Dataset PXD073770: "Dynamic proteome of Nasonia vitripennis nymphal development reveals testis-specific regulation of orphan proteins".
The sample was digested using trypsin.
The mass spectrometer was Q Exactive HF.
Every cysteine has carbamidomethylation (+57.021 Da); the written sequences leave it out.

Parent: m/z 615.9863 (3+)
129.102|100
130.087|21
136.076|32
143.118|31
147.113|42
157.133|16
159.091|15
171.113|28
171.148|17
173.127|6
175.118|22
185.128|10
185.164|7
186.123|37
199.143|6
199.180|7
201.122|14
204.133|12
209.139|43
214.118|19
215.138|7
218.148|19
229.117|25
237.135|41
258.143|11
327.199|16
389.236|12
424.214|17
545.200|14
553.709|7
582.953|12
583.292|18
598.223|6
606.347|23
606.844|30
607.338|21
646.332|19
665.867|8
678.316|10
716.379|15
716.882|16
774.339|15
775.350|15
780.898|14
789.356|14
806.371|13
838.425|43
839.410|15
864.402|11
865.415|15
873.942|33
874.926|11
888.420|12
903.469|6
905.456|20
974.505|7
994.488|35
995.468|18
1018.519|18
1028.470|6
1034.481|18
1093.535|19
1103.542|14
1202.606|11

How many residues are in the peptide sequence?
Peptide length = 17 residues.

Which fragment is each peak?
y1 147.113; y2 218.148; y6 646.332; y8 903.469; y9 974.505; y10 1103.542; y11 1202.606; y12^2 665.867; y13^2 716.379; y14^2 780.898; y15^2 838.425; y16^2 873.942; y16^3 582.953; b2 171.113; y1-H2O 129.102; y1-NH3 130.087; y2-NH3 201.122; y16-NH3^2 865.415; b15-NH3^2 806.371; a2 143.118; a3 258.143; y16^3 M+1 583.292; y13^2 M+1 716.882

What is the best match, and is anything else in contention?
VADETKVEAEKVEEAAK - almost certain